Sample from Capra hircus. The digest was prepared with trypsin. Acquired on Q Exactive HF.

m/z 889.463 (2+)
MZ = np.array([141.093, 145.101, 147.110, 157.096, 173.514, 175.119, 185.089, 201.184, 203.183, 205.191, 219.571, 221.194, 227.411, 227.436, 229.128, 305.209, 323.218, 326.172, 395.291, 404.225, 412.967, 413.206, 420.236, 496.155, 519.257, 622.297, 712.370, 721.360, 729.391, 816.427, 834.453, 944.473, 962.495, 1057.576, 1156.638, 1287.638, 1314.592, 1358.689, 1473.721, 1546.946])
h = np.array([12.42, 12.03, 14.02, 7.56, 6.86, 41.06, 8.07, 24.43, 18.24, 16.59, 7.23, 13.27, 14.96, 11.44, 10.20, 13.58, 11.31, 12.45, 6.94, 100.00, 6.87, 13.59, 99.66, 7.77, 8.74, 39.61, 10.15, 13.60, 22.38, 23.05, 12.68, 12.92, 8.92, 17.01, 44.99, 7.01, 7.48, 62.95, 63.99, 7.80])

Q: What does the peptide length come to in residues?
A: 14 residues in total.

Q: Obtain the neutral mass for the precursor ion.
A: Neutral mass = 2 × (m/z − 1.00728) = 1776.911 Da.

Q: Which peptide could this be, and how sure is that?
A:
#1 [iTRAQ8plex]-N[Deamidated]SDVLQSPLDSAAR (almost certain, 99%)

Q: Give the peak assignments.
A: 175.119: y1 | 404.225: y4 | 519.257: y5 | 729.391: y7 | 816.427: y8 | 944.473: y9 | 1057.576: y10 | 1156.638: y11 | 1358.689: y13 | 420.236: b1 | 622.297: b3 | 721.360: b4 | 834.453: b5 | 962.495: b6 | 229.128: y2-NH3 | 712.370: y7-NH3 | 326.172: PLD internal | 413.206: SPLD internal